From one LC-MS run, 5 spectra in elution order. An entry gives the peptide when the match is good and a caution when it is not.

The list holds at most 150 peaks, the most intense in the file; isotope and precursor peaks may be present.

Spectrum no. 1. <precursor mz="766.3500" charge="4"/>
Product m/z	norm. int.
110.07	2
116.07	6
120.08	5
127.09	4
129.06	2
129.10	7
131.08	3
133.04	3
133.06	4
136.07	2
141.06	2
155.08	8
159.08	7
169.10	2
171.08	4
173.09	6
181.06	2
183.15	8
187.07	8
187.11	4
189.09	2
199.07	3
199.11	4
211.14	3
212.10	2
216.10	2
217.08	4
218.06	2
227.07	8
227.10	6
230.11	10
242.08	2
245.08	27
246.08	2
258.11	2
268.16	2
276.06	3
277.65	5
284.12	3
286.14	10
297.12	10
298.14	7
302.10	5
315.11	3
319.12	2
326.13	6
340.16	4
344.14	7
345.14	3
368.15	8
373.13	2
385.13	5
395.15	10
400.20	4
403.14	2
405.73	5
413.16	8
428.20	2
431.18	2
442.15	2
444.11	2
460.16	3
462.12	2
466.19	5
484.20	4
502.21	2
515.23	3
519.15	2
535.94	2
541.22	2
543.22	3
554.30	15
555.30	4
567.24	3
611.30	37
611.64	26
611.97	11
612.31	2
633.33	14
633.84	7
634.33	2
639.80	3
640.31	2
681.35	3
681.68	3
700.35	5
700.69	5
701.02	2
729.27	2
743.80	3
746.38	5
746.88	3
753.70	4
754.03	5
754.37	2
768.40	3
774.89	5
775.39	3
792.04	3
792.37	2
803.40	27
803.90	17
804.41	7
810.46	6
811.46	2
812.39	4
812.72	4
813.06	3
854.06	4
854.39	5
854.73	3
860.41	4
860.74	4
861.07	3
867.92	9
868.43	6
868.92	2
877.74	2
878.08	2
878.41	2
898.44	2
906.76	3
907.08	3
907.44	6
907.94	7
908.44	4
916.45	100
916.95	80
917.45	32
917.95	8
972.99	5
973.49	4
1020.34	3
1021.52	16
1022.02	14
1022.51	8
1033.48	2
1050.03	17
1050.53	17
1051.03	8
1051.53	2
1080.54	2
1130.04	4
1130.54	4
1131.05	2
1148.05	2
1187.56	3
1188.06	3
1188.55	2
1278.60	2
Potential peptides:
#1 EDVSAGEDC[+57.0215]GPLPEGGPEPRSDGAKPGPRE: 60%
Interpreted peaks: [(245.08, "b(2)"), (227.07, "b(2)-H2O"), (413.16, "b(4)-H2O"), (344.14, "b(3)"), (326.13, "b(3)-H2O"), (217.08, "a(2)"), (484.20, "b(5)-H2O"), (1020.34, "b(10)"), (133.04, "immonium C(cam)"), (246.08, "b(2) M+1"), (431.18, "b(4)"), (541.22, "b(6)-H2O"), (502.21, "b(5)")]

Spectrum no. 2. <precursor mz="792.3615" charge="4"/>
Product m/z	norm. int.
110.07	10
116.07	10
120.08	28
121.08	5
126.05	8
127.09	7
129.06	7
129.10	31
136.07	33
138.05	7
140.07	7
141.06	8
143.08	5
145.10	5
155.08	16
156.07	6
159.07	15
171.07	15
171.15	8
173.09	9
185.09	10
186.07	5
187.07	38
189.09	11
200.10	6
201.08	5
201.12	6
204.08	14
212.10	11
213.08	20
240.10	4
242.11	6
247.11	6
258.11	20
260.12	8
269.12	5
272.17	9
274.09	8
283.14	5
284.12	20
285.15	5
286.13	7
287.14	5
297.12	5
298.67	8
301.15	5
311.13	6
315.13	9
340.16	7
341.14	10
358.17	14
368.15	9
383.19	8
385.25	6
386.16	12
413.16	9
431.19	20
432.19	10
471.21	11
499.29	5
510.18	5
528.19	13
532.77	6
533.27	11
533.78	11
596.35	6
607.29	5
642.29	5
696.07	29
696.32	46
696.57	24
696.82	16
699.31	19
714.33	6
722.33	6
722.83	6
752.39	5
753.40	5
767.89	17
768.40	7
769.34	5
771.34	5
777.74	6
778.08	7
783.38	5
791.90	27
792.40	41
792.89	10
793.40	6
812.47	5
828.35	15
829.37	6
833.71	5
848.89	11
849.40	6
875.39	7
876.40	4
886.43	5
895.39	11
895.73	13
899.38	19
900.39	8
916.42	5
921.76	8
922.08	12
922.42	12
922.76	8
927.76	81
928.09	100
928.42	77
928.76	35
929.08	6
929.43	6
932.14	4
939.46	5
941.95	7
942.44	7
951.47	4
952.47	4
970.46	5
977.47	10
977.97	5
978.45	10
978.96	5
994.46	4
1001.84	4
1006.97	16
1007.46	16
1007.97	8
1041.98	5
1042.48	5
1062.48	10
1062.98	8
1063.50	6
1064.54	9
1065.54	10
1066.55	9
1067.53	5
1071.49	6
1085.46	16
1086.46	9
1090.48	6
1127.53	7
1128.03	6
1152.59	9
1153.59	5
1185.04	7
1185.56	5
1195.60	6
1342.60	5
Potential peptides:
#1 GEAGAPGEEDIQGPTKADTEKWAEGGGHSRE: 99%
PTMs: none
Precursor mass error: -2.1 ppm
Matched intensity: 42%
Protein match: Secretogranin-1 (CHGB, P05060)
Order not fixed by the main ion series: G1-E2, G7-E9, P14-K16, A17-D18, G26-E31
Interpreted peaks: [(928.09, "y(26)+++ M+1"), (927.76, "y(26)+++"), (928.42, "y(26)+++ M+2"), (187.07, "b(2)"), (928.76, "y(26)+++ M+3"), (284.12, "internal PGE"), (258.11, "b(3)"), (699.31, "y(7)"), (899.38, "y(9)"), (1006.97, "y(19)++"), (1085.46, "y(10)"), (1007.46, "y(19)++ M+1"), (828.35, "y(8)"), (159.07, "a(2)"), (358.17, "a(5)"), (528.19, "internal PGEED"), (386.16, "b(5)"), (895.39, "y(25)+++"), (110.07, "immonium H"), (978.45, "y(18)++"), (1062.48, "y(20)-NH3++"), (413.16, "internal PGEE"), (315.13, "b(4)"), (368.15, "b(5)-H2O"), (1086.46, "y(10) M+1"), (1062.98, "y(20)-NH3++ M+1"), (1007.97, "y(19)++ M+2"), (900.39, "y(9) M+1"), (1127.53, "y(21)++"), (1185.04, "y(22)++"), (722.83, "y(13)++ M+1"), (1128.03, "y(21)++ M+1"), (714.33, "y(20)+++"), (200.10, "internal AGA"), (722.33, "y(13)++"), (297.12, "b(4)-H2O"), (642.29, "y(6)"), (771.34, "y(14)-NH3++"), (283.14, "internal QGP"), (607.29, "y(11)++"), (978.96, "y(18)++ M+1"), (970.46, "y(28)+++"), (1342.60, "y(12)"), (769.34, "b(16)++"), (240.10, "b(3)-H2O")]

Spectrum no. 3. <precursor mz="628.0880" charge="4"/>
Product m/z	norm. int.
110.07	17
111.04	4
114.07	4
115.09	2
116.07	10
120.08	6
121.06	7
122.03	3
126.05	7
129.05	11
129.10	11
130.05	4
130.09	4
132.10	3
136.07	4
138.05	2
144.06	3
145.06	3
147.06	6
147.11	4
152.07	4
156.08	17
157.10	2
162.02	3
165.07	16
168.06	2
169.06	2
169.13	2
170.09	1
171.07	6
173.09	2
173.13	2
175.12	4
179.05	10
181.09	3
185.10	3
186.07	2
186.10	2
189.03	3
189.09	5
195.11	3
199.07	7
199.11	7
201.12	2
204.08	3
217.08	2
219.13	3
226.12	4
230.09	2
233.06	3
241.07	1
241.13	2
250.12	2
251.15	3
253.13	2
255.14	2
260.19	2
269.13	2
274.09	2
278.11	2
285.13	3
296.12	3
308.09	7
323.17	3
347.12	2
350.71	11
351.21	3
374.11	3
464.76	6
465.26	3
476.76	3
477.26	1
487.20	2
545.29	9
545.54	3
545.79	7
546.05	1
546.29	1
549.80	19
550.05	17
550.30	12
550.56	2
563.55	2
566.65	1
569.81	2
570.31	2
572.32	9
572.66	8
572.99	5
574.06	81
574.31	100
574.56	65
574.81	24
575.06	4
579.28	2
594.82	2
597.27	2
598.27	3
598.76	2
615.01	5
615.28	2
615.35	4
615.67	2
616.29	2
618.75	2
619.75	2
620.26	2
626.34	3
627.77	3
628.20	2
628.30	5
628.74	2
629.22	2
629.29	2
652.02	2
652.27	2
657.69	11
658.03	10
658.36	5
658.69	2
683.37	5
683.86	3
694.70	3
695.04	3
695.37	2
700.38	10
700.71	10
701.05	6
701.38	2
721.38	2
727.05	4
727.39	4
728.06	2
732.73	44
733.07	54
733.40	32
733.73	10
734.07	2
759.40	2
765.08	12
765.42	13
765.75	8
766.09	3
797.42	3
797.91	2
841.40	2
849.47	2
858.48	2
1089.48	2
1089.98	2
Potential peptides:
#1 ESPPQQQPPRLPPEVEAGQRLR: 90%
PTMs: none
Precursor mass error: +1.3 ppm
Matched intensity: 62%
Protein match: Furin (FURIN, P09958)
Order not fixed by the main ion series: E1-S2, P8-L11, P12-E14, V15-E16, A17-L21
Interpreted peaks: [(574.31, "y(20)++++ M+1"), (574.06, "y(20)++++"), (574.56, "y(20)++++ M+2"), (733.07, "y(19)+++ M+1"), (732.73, "y(19)+++"), (733.40, "y(19)+++ M+2"), (574.81, "y(20)++++ M+3"), (549.80, "y(19)++++"), (550.05, "y(19)++++ M+1"), (765.42, "y(20)+++ M+1"), (765.08, "y(20)+++"), (550.30, "y(19)++++ M+2"), (657.69, "y(17)+++"), (350.71, "y(6)++"), (700.38, "y(18)+++"), (700.71, "y(18)+++ M+1"), (733.73, "y(19)+++ M+3"), (658.03, "y(17)+++ M+1"), (572.32, "y(15)+++"), (765.75, "y(20)+++ M+2"), (572.66, "y(15)+++ M+1"), (199.07, "b(2)-H2O"), (464.76, "y(8)++"), (701.05, "y(18)+++ M+2"), (615.01, "y(16)+++"), (658.36, "y(17)+++ M+2"), (189.09, "a(2)"), (572.99, "y(15)+++ M+2"), (175.12, "y(1)"), (615.35, "y(16)+++ M+1"), (766.09, "y(20)+++ M+3"), (351.21, "y(6)++ M+1"), (296.12, "b(3)-H2O"), (465.26, "y(8)++ M+1"), (626.34, "y(11)++"), (217.08, "b(2)"), (701.38, "y(18)+++ M+3"), (658.69, "y(17)+++ M+3"), (550.56, "y(19)++++ M+3"), (849.47, "y(15)-NH3++")]

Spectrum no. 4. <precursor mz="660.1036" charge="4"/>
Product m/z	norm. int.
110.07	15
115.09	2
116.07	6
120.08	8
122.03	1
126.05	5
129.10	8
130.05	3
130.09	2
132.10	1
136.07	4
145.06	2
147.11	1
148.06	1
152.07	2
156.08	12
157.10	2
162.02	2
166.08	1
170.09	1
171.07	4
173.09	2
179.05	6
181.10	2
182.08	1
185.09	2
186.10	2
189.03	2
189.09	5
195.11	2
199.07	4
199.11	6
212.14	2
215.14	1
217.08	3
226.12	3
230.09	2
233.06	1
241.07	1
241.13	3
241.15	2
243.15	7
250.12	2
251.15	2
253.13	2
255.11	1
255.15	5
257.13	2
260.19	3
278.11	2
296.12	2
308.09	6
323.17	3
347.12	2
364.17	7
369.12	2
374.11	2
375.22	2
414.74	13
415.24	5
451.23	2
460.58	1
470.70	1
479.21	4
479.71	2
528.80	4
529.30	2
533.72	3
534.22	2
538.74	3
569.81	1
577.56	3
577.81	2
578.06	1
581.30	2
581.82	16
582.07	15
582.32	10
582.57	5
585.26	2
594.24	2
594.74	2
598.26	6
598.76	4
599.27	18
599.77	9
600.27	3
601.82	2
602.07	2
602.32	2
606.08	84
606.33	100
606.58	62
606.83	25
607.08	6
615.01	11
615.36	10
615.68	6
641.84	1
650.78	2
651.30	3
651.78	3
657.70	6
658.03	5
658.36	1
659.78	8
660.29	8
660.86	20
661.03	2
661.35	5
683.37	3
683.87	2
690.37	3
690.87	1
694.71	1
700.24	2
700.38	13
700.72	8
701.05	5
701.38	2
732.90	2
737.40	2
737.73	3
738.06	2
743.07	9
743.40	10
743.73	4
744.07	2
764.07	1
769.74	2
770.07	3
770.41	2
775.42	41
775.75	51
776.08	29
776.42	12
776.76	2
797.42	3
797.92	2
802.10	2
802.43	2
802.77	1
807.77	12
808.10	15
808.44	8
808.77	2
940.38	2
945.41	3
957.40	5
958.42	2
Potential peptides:
#1 ESPPQQQPPRLPPEVEAGQRLRAG: 90%
PTMs: none
Precursor mass error: +2.7 ppm
Matched intensity: 63%
Protein match: Furin (FURIN, P09958)
Order not fixed by the main ion series: E1-S2, P8-L11, P13-E14, V15-E16, A17-G24
Interpreted peaks: [(606.33, "y(22)++++ M+1"), (606.08, "y(22)++++"), (606.58, "y(22)++++ M+2"), (775.75, "y(21)+++ M+1"), (775.42, "y(21)+++"), (776.08, "y(21)+++ M+2"), (606.83, "y(22)++++ M+3"), (581.82, "y(21)++++"), (808.10, "y(22)+++ M+1"), (582.07, "y(21)++++ M+1"), (700.38, "y(19)+++"), (414.74, "y(8)++"), (807.77, "y(22)+++"), (776.42, "y(21)+++ M+3"), (615.01, "y(17)+++"), (743.40, "y(20)+++ M+1"), (582.32, "y(21)++++ M+2"), (743.07, "y(20)+++"), (700.72, "y(19)+++ M+1"), (808.44, "y(22)+++ M+2"), (657.70, "y(18)+++"), (582.57, "y(21)++++ M+3"), (658.03, "y(18)+++ M+1"), (189.09, "a(2)"), (701.05, "y(19)+++ M+2"), (415.24, "y(8)++ M+1"), (743.73, "y(20)+++ M+2"), (199.07, "b(2)-H2O"), (528.80, "y(10)++"), (323.17, "internal PPQ"), (217.08, "b(2)"), (690.37, "y(13)++"), (701.38, "y(19)+++ M+3"), (808.77, "y(22)+++ M+3"), (296.12, "b(3)-H2O"), (451.23, "internal PPQQ"), (744.07, "y(20)+++ M+3"), (529.30, "y(10)++ M+1"), (641.84, "y(12)++"), (658.36, "y(18)+++ M+2"), (690.87, "y(13)++ M+1"), (460.58, "y(13)+++")]

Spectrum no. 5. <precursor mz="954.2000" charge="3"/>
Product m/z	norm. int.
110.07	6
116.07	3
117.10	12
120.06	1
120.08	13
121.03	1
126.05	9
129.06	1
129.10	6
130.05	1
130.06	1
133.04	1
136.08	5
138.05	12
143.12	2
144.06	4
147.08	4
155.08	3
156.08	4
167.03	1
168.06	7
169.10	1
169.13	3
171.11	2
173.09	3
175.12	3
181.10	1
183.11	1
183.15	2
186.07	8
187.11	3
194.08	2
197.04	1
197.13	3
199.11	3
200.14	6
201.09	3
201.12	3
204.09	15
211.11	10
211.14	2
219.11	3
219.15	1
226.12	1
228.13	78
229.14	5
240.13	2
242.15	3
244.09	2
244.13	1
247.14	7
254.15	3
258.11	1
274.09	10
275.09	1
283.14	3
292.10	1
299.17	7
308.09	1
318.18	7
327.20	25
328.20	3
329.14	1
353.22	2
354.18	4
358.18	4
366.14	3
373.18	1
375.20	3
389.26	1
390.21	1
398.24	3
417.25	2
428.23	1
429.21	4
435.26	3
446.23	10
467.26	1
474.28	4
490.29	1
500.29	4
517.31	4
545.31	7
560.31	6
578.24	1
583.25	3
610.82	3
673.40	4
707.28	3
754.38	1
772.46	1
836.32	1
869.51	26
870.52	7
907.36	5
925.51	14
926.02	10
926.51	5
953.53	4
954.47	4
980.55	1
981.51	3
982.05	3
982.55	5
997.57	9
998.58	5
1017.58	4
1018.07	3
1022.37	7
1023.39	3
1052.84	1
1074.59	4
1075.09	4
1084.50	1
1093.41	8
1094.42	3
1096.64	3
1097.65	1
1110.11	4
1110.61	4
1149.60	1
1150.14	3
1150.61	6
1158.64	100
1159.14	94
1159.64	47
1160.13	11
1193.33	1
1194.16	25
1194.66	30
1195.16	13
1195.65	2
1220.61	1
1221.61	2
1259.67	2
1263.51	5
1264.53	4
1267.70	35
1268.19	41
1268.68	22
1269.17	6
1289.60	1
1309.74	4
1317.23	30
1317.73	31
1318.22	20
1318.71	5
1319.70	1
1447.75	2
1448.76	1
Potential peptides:
#1 VQVFAPANALPARSEAAAVQPVIGISQR: 99%
PTMs: none
Precursor mass error: +2.2 ppm
Matched intensity: 77%
Protein match: Phosphoinositide-3-kinase-interacting protein 1 (PIK3IP1, Q96FE7)
Order not fixed by the main ion series: V1-Q2, P11-E15, G24-I25, S26-Q27
Interpreted peaks: [(1158.64, "y(23)++"), (1159.14, "y(23)++ M+1"), (228.13, "b(2)"), (1159.64, "y(23)++ M+2"), (1268.19, "y(25)++ M+1"), (1267.70, "y(25)++"), (1317.73, "y(26)++ M+1"), (1194.66, "y(24)++ M+1"), (1317.23, "y(26)++"), (869.51, "y(8)"), (1194.16, "y(24)++"), (327.20, "b(3)"), (1268.68, "y(25)++ M+2"), (1318.22, "y(26)++ M+2"), (925.51, "y(18)++"), (120.08, "immonium F"), (1195.16, "y(24)++ M+2"), (1160.13, "y(23)++ M+3"), (211.11, "b(2)-NH3"), (926.02, "y(18)++ M+1"), (997.57, "y(9)"), (870.52, "y(8) M+1"), (318.18, "internal VFA"), (299.17, "internal NAL"), (545.31, "b(5)"), (247.14, "internal VF"), (560.31, "y(5)"), (1269.17, "y(25)++ M+3"), (200.14, "a(2)"), (229.14, "b(2) M+1"), (998.58, "y(9) M+1"), (1318.71, "y(26)++ M+3"), (926.51, "y(18)++ M+2"), (982.55, "y(19)++ M+1"), (1017.58, "y(20)++"), (517.31, "a(5)"), (1110.61, "y(22)++ M+1"), (1309.74, "y(13)"), (673.40, "y(6)"), (1110.11, "y(22)++"), (1075.09, "y(21)++ M+1"), (1074.59, "y(21)++"), (354.18, "internal APAN"), (435.26, "y(8)++"), (201.09, "internal EA"), (982.05, "y(19)++"), (1018.07, "y(20)++ M+1"), (328.20, "b(3) M+1"), (375.20, "internal QVF"), (219.11, "internal FA"), (197.13, "internal PV"), (175.12, "y(1)"), (283.14, "internal PAN"), (169.13, "internal PV-CO"), (173.09, "internal EA-CO"), (242.15, "internal AAV"), (1096.64, "y(10)"), (201.12, "internal IS"), (240.13, "internal APA"), (1195.65, "y(24)++ M+3"), (211.14, "internal LP"), (171.11, "internal AV"), (353.22, "internal ALPA"), (143.12, "internal AV-CO"), (183.15, "internal LP-CO"), (1097.65, "y(10) M+1"), (772.46, "y(7)"), (490.29, "y(9)-H2O++"), (219.15, "internal VF-CO"), (467.26, "internal PANAL"), (980.55, "y(9)-NH3"), (169.10, "internal AP"), (373.18, "y(3)-NH3"), (183.11, "internal IS-H2O"), (390.21, "y(3)"), (226.12, "internal QP")]

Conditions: Species of origin: Homo sapiens. Conditions of this sample: material: urine; clinical group: healthy; extract: endogenous peptide fraction (ultrafiltrate); fraction: fraction 7-9; method: LC-MS/MS, Q Exactive. These are HCD spectra.